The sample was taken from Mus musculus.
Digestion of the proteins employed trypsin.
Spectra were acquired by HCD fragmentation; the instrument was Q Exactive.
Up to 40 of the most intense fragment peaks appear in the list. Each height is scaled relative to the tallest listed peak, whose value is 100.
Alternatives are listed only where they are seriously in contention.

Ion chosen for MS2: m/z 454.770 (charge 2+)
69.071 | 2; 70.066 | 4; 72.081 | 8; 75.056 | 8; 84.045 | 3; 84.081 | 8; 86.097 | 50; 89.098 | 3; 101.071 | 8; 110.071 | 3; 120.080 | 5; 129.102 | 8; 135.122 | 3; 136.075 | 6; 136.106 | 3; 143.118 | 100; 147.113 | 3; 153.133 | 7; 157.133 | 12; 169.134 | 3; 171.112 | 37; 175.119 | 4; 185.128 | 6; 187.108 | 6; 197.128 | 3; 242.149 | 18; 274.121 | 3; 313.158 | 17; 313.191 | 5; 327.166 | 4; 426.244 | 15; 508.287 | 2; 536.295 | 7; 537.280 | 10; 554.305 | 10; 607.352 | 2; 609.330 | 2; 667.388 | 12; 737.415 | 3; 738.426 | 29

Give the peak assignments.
{"y1": 153.133, "y3": 426.244, "y4": 554.305, "y5": 667.388, "y6": 738.426, "b2": 171.112, "b3": 242.149, "y1-H2O": 135.122, "y1-NH3": 136.106, "y4-H2O": 536.295, "y4-NH3": 537.280, "a2": 143.118, "internal IA-CO": 157.133, "internal IA": 185.128, "internal LC[Carbamidomethyl]": 274.121, "Q-NH3 immonium": 84.045, "L/I immonium": 86.097, "Q immonium": 101.071}

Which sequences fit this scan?
  GIALQLC[Carbamidomethyl]K[Label:13C(6)] 99%